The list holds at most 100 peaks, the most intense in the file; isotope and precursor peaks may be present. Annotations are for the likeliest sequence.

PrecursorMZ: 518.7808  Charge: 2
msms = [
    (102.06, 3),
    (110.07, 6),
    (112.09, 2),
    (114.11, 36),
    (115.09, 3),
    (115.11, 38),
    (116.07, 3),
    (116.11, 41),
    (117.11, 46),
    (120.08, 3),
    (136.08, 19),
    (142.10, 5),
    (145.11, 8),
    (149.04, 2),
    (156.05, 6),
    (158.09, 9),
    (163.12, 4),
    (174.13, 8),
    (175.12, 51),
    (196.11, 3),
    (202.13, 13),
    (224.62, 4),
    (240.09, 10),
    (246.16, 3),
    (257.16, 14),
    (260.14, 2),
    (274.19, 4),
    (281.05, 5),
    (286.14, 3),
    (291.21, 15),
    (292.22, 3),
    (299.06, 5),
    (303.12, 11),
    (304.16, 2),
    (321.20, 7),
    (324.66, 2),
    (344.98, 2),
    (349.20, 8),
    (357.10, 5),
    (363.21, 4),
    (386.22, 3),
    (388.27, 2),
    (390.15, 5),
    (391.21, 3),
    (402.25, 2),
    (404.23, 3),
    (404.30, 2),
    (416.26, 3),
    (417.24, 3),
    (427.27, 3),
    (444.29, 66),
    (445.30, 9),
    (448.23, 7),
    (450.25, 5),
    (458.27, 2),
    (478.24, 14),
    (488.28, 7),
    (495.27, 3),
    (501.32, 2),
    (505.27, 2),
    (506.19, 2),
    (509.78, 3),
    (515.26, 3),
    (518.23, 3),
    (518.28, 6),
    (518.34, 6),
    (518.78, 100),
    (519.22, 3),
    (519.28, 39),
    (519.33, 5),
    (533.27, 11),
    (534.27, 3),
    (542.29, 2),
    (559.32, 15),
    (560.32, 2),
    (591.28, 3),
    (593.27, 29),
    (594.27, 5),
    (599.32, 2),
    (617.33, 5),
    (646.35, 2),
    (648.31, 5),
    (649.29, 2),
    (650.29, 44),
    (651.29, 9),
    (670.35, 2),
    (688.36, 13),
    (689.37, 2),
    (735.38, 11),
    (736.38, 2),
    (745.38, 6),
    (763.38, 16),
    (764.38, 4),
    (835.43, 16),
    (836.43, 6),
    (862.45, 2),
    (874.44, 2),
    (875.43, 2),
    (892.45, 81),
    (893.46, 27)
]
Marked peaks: immonium E 102.06, immonium R-NH3 112.09, tag reporter 114.11, tag reporter 115.11, tag reporter 116.11, tag reporter 117.11, immonium F 120.08, whole tag 145.11, y1-NH3 158.09, a1 174.13, y1 175.12, b1 202.13, y2-NH3 257.16, y2 274.19, DGI internal 286.14, a2 321.20, b2 349.20, y4-NH3 427.27, y4 444.29, y4 isotope 445.30, a3 450.25, b3 478.24, parent-H2O++ 509.78, parent++ 518.78, parent++ isotope 519.28, y5-NH3 542.29, y5 559.32, y5 isotope 560.32, b4 593.27, b4 isotope 594.27, b5 650.29, b5 isotope 651.29, y6-H2O 670.35, y6 688.36, y6 isotope 689.37, a6 735.38, a6 isotope 736.38, b6 763.38, b6 isotope 764.38, y7 835.43, y7 isotope 836.43, b7 862.45
First choice: (+144.10)-GFEDGIVR (secure, 99%)
Error: -0.0 ppm | Residues the ladder does not order: none

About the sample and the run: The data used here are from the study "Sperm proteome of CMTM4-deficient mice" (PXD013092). Organism: Mus musculus. Recorded for this sample: material: sperm; itraq mix: Cmtm4 knockout and wild type. Enzyme used for proteolysis: trypsin. Which instrument? Q Exactive.